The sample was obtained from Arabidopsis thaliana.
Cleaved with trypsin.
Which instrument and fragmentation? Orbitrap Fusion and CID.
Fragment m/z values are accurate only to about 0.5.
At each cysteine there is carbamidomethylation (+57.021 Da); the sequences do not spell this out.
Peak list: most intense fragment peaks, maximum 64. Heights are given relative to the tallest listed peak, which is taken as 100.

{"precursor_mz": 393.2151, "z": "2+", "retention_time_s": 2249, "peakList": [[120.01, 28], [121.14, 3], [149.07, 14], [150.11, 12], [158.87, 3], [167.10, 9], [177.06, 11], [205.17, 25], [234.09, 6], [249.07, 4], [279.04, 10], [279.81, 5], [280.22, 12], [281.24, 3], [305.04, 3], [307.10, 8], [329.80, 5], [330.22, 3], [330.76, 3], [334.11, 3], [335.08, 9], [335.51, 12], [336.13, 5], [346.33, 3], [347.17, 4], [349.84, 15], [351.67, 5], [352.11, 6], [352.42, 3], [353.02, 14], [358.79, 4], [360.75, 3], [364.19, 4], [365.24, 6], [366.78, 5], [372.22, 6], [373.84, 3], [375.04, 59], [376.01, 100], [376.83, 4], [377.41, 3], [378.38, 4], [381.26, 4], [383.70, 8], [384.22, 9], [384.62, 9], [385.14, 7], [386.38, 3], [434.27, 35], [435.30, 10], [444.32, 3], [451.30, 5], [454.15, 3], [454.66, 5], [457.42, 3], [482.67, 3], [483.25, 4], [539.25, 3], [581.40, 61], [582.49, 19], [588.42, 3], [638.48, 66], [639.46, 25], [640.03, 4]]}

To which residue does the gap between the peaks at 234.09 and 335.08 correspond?
The difference is 100.99, which corresponds to threonine (T), residue mass 101.05.

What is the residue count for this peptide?
The peptide has 7 residues.

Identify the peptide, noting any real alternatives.
* FGFVTSK, 99%

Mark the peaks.
177.06 -> a2 | 205.17 -> b2 | 234.09 -> y2 | 335.08 -> y3 | 352.11 -> b3 | 384.22 -> precursor-18^2 | 434.27 -> y4 | 435.30 -> y4 iso1 | 451.30 -> b4 | 581.40 -> y5 | 582.49 -> y5 iso1 | 638.48 -> y6

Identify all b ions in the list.
b2, b3 and b4.

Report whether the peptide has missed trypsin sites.
Count: 0.

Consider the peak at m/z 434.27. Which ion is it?
m/z 434.27 is due to y4, that is, the last 4 residues (VTSK), charge 1+.